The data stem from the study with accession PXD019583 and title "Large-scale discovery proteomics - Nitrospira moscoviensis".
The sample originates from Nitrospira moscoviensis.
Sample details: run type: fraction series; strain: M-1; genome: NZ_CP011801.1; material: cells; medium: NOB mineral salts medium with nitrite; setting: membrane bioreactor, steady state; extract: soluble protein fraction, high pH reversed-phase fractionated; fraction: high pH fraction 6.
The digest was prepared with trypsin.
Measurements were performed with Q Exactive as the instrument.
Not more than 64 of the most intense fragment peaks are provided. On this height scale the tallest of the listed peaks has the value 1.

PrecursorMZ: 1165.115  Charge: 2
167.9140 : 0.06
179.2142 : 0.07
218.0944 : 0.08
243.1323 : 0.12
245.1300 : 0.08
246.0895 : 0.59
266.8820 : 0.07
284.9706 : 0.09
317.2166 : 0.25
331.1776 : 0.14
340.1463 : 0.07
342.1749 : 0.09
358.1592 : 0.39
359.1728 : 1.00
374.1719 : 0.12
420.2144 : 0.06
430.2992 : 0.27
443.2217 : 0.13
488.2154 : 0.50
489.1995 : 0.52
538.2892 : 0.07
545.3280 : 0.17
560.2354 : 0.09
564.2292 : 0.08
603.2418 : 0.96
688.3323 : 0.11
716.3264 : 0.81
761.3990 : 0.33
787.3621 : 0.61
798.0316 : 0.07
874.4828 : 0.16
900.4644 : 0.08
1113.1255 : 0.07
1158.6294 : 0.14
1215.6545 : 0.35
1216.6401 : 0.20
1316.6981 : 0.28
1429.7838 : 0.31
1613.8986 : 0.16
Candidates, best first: {"(carb)-AMLEDIAILTGGQVISEDLGIK": 0.90}
Modifications: carbamylation on the N-terminus; Theoretical neutral mass: 2328.2247 Da; Share of listed intensity explained: 88%; Backbone bonds with an ion: 15 of 21; Source protein: Chaperonin GroEL (groEL, A0A0K2G9S5); Location: 286-307; Residues whose order the peaks leave open: A1-M2, G12-V14, S16-E17, G20-K22
Marked peaks:
mz,ion
218.0944,a2
243.1323,LE internal
245.1300,ML internal
246.0895,b2
317.2166,y3
331.1776,a3
340.1463,LED-H2O internal
342.1749,GGQV internal
358.1592,LED internal
359.1728,b3
374.1719,MLE internal
430.2992,y4
488.2154,b4
489.1995,MLED internal
545.3280,y5
603.2418,b5
688.3323,a6
716.3264,b6
761.3990,y7
787.3621,b7
874.4828,y8
1158.6294,y11
1215.6545,y12
1316.6981,y13
1429.7838,y14
1613.8986,y16